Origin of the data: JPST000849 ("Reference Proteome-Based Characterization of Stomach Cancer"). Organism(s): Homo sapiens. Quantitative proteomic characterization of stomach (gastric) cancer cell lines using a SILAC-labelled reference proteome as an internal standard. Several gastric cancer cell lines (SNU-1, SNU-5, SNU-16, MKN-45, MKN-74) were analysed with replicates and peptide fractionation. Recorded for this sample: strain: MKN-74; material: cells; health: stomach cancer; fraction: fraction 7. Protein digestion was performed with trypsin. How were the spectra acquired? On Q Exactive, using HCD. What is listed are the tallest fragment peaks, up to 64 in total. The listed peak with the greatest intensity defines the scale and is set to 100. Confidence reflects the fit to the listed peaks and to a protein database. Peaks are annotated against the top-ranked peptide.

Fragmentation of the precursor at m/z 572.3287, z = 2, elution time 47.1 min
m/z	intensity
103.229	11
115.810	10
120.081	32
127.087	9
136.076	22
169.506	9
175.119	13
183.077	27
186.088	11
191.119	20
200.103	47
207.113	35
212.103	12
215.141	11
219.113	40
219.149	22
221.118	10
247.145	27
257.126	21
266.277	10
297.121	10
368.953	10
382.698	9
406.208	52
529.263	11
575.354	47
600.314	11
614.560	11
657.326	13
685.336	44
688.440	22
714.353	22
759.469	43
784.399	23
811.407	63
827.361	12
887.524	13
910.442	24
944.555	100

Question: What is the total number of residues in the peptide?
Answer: 11 amino acid residues.

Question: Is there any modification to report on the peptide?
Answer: None.

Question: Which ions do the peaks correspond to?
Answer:
175.119: y1
183.077: b2-NH3
200.103: b2
257.126: b3
575.354: y5
688.440: y6
759.469: y7
887.524: y8
944.555: y9

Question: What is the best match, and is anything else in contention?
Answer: AQGQAISTLVR
Est. probability: 0.99
Alternatives: none

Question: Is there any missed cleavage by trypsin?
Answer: Missed sites: 0.

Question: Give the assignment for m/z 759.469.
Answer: It is y7 at m/z 759.469: the last 7 residues (AISTLVR), charge 1+.

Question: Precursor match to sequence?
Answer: Calc. m/z 572.3277, error +1.8 ppm.